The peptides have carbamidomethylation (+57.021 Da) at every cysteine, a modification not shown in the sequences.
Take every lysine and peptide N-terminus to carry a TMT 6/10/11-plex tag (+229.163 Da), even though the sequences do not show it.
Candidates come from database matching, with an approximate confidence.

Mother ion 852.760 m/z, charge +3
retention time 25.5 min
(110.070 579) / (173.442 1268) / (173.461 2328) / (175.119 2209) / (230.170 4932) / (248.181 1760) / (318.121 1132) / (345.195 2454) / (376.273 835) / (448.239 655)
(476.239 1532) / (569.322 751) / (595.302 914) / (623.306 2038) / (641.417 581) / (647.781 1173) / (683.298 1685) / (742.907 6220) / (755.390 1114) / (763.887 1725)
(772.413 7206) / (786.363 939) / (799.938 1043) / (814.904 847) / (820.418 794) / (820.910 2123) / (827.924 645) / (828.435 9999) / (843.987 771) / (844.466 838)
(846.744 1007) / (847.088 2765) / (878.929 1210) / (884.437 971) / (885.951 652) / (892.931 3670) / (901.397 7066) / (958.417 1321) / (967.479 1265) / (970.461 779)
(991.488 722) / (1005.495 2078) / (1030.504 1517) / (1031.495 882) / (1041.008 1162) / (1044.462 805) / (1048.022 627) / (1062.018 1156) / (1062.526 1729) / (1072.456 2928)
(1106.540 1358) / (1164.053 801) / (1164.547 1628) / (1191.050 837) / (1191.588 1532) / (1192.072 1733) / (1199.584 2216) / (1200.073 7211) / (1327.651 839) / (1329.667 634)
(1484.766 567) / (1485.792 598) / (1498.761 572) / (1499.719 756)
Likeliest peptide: DMFYDGNPKEEPGAIVCR
Confidence in the match: confident, 99%
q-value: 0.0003
Neutral mass: 2555.258 Da
Marked peaks: y1 (175.119); tag ion (230.170); y2-NH3 (318.121); b1 (345.195); a2 (448.239); b2 (476.239); a3 (595.302); b3 (623.306); y11++ (742.907); y7-NH3 (755.390); b9++ (763.887); y7 (772.413); b4 (786.363); y12++ (799.938); y13++ (828.435); parent-H2O+++ (846.744); parent-NH3+++ (847.088); y8-NH3 (884.437); y14++ (885.951); b11++ (892.931); b5 (901.397); b6 (958.417); y15++ (967.479); b14++ (1005.495); y9 (1030.504); y16++ (1041.008); a7 (1044.462); b15++ (1062.018); b15++ isotope (1062.526); b7 (1072.456); y17++ (1106.540); b17++ (1191.588)

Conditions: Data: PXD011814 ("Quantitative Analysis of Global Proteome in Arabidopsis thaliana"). The specimen is from Arabidopsis thaliana. Recorded for this sample: material: seedling. Peptides were produced with trypsin as the protease. The peptide ions were fragmented by HCD; the mass spectrometer was Q Exactive.